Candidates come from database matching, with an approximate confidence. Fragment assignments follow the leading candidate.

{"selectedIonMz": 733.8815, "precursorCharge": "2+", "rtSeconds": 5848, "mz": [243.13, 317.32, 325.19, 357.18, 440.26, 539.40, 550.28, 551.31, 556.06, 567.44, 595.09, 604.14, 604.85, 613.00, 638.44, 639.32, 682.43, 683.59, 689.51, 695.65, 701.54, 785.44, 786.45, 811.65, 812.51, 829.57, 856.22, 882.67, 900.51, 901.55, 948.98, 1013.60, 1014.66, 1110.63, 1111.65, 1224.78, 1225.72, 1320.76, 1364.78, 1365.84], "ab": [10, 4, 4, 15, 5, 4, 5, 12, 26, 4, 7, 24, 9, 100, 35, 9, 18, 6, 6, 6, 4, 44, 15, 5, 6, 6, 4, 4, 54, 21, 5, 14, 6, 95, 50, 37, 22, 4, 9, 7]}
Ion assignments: 317.32 is y3 +GLK, 551.31 is y5 +FS, 638.44 is y6 +S, 785.44 is y7 +F, 900.51 is y8 +D, 1013.60 is y9 +L, 1110.63 is y10 +P, 556.06 is y10 2+, 1224.78 is y11 +N, 613.00 is y11 2+, 243.13 is b2 +LE, 357.18 is b3 +N, 567.44 is b5 +PL, 682.43 is b6 +D, 829.57 is b7 +F, 1320.76 is b12, 604.14 is y11-H2O 2+, 550.28 is b5-NH3, 812.51 is b7-NH3, 539.40 is a5, 639.32 is y6 isotope, 683.59 is b6 isotope, 786.45 is y7 isotope, 901.55 is y8 isotope, 1014.66 is y9 isotope, 1111.65 is y10 isotope, 1225.72 is y11 isotope
Sequences that fit: {"LENPLDFSFSGLK": "near certain"}
Modified residues: none | Monoisotopic mass: 1465.7453 Da | Error: +2.1 ppm | Explained intensity: 90% | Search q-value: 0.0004 | Source protein: tRNA N6-adenosine threonylcarbamoyltransferase (tsaD, Q5ZZQ1) | Location: 203-215 | Taxon: Mesomycoplasma hyopneumoniae | Precursor neutral mass: 1465.748 Da | Residues whose order the peaks leave open: L1-E2, F9-S10, G11-L12

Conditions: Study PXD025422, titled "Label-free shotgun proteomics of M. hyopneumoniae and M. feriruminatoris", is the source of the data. The study's record names Mesomycoplasma hyopneumoniae 232 and Mycoplasma feriruminatoris. The sample: strain: 232; material: cells; medium: Hayflick medium without glucose with 0.5% sodium pyruvate; time: 48 h growth. Protease: trypsin. Setup: LTQ Orbitrap Velos, CID. MS2 resolution: low (0.5 m/z tolerance).